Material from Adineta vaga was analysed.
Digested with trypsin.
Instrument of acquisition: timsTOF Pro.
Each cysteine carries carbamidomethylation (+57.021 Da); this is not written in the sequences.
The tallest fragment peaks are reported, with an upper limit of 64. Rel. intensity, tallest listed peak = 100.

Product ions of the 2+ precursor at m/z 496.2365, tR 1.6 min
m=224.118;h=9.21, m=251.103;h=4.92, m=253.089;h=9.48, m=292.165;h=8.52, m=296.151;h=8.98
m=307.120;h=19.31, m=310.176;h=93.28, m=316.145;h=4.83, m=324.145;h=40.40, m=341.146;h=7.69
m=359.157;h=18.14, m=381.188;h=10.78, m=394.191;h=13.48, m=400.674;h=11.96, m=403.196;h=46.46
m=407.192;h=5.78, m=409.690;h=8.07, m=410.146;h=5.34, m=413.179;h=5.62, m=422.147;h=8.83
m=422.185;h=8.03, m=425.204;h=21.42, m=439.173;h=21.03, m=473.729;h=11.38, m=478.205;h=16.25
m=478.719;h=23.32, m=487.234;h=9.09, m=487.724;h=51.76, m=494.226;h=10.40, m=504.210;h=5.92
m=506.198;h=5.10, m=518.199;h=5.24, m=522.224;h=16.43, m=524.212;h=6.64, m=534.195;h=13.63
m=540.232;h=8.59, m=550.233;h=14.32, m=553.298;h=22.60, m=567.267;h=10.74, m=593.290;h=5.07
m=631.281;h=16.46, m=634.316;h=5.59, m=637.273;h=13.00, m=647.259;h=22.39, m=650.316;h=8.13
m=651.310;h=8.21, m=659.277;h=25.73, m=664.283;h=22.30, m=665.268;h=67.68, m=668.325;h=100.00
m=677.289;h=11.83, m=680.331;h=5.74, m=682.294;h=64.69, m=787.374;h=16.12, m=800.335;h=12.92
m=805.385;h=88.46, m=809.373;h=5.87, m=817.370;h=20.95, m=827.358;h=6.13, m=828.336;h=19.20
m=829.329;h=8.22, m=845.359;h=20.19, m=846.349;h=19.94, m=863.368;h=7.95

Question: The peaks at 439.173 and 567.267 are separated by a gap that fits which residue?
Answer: The residue mass of lysine (K) is 128.095, which matches the gap of 128.094.

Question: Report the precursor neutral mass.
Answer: By the relation M = (m/z − 1.00728) × 2, M is 990.458 Da.

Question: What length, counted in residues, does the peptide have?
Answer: Residues: 7.

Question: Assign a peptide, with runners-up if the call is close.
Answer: WHDKDYK [near certain]

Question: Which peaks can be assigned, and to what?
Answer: y5+ = 668.325, y2+ = 310.176, y6+ = 805.385, b5-NH3+ = 665.268, b5+ = 682.294, precursor-NH3++ = 487.724, y6++ = 403.196, b2+ = 324.145, y4+ = 553.298, b5-H2O+ = 664.283, y3+ = 425.204, b3+ = 439.173, b6+ = 845.359, b6-NH3+ = 828.336, int DKD = 359.157, y6-H2O+ = 787.374, y6-H2O++ = 394.191, int HDK = 381.188, b4+ = 567.267, precursor-H2O++ = 487.234, a2+ = 296.151, y2-H2O+ = 292.165, y5-H2O+ = 650.316, y3-H2O+ = 407.192

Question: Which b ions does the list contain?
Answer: b2, b3, b4, b5 and b6.

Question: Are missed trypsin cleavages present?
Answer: 1 left uncut: after K4.